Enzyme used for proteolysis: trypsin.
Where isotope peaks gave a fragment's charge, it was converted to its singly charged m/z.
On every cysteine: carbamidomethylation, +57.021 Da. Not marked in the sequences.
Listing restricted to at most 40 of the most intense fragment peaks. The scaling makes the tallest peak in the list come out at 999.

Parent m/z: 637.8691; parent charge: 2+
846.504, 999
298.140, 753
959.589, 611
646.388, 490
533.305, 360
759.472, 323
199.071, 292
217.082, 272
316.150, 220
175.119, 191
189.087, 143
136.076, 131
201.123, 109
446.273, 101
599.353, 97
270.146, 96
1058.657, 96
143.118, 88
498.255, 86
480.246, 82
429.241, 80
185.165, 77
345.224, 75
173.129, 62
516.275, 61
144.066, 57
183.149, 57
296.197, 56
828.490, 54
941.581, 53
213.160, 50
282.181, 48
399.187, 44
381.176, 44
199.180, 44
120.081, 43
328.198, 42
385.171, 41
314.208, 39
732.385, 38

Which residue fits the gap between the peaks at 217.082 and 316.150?
The match is valine (V): gap 99.068, residue mass 99.068.

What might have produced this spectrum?
- DTVLSLISTGIR (prob. 0.99)

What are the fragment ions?
173.129 int TV-CO
175.119 y_1
185.165 int VL-CO
189.087 a_2
199.071 b_2-H2O
201.123 int TV
213.160 int VL
217.082 b_2
296.197 int TVL-H2O
298.140 b_3-H2O
314.208 int TVL
316.150 b_3
328.198 y_3-NH3
345.224 y_3
446.273 y_4
498.255 b_5-H2O
533.305 y_5
646.388 y_6
759.472 y_7
828.490 y_8-H2O
846.504 y_8
941.581 y_9-H2O
959.589 y_9
1058.657 y_10